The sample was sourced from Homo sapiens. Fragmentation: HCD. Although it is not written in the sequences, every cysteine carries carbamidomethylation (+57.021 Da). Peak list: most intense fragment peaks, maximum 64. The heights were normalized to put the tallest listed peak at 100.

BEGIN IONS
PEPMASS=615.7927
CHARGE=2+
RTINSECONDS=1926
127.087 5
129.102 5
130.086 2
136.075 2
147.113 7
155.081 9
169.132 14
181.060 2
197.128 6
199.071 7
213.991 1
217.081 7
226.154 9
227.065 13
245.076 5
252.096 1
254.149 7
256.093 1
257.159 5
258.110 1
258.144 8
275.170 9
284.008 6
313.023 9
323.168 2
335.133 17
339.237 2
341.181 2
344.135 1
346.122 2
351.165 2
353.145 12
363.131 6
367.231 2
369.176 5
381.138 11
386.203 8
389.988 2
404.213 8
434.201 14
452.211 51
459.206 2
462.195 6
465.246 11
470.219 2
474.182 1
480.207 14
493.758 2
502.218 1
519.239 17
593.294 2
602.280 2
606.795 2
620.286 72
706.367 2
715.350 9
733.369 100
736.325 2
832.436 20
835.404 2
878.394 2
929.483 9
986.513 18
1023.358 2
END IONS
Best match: EDGPVLTDEQK
Probability correct: 99%
Precursor mass error: -5.5 ppm | Cleavages seen: 9 of 10 | Species: Homo sapiens | Observed mass: 1229.571 Da | Order not fixed by the main ion series: E1-D2
Assignments:
* 147.11 = y1 +K
* 275.17 = y2 +Q
* 404.21 = y3 +E
* 519.24 = y4 +D
* 620.29 = y5 +T
* 733.37 = y6 +L
* 832.44 = y7 +V
* 929.48 = y8 +P
* 465.25 = y8 2+
* 986.51 = y9 +G
* 493.76 = y9 2+
* 245.08 = b2 +ED
* 129.10 = y1-H2O
* 130.09 = y1-NH3
* 257.16 = y2-H2O
* 258.14 = y2-NH3
* 386.20 = y3-H2O
* 502.22 = y4-NH3
* 602.28 = y5-H2O
* 715.35 = y6-H2O
* 227.07 = b2-H2O
* 381.14 = b4-H2O
* 480.21 = b5-H2O
* 593.29 = b6-H2O
* 217.08 = a2
* 606.80 = prec-H2O 2+
* 127.09 = internal GP-CO
* 155.08 = internal GP
* 169.13 = internal PV-CO
* 197.13 = internal PV
* 254.15 = internal GPV
* 346.12 = internal TDE
* 367.23 = internal GPVL
* 369.18 = internal DGPV
* 459.21 = internal LTDE
* 474.18 = internal TDEQ